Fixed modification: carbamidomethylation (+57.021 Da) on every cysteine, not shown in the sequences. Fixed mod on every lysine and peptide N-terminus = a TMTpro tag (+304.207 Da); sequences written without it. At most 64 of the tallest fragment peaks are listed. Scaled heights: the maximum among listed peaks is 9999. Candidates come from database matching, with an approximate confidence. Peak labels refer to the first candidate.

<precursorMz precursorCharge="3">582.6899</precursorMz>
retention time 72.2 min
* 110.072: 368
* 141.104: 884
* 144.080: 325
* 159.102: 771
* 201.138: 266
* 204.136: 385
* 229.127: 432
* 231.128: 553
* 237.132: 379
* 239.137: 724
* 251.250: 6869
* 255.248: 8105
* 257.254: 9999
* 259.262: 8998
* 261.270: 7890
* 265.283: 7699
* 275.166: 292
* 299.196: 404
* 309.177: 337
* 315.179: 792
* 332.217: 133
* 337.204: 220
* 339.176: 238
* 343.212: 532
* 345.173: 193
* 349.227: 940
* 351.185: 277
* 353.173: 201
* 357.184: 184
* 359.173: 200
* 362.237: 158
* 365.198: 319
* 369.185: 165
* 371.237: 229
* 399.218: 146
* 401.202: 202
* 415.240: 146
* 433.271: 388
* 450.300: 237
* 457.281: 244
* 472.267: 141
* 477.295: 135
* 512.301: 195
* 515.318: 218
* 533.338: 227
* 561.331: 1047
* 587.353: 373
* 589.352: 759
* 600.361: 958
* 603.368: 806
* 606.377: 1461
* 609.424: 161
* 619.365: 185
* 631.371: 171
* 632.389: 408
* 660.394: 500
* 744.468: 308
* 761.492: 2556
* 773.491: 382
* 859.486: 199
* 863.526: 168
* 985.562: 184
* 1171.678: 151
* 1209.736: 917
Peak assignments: y4 = 761.492 | b1 +G = 362.237 | b2 +A = 433.271 | b3 +Q = 561.331 | b4 +V = 660.394 | b5 +L = 773.491 | b7 +PD = 985.562 | y4-NH3 = 744.468 | y5-NH3 = 859.486 | a3 = 533.338
Possible peptides:
1. GAQVLPDPGKR	good
Monoisotopic mass: 1745.0445 Da | Bonds covered: 6 of 10 | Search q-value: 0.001 | Taxon: Cricetulus griseus | Precursor neutral mass: 1745.048 Da | Stretches of unproven order: P6-D7, P8-R11

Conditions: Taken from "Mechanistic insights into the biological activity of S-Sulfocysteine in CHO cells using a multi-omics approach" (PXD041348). Source organism: Cricetulus griseus. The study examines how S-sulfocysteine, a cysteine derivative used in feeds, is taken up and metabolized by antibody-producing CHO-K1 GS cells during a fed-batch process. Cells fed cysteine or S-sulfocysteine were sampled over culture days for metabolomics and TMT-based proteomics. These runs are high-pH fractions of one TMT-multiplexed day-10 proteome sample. The sample: run type: fraction series; strain: CHO-K1 GS; material: cells; extract: tryptic peptides, high pH reversed-phase fraction; fraction: fraction 3. The proteins were cleaved with trypsin. Instrument of acquisition: timsTOF Pro.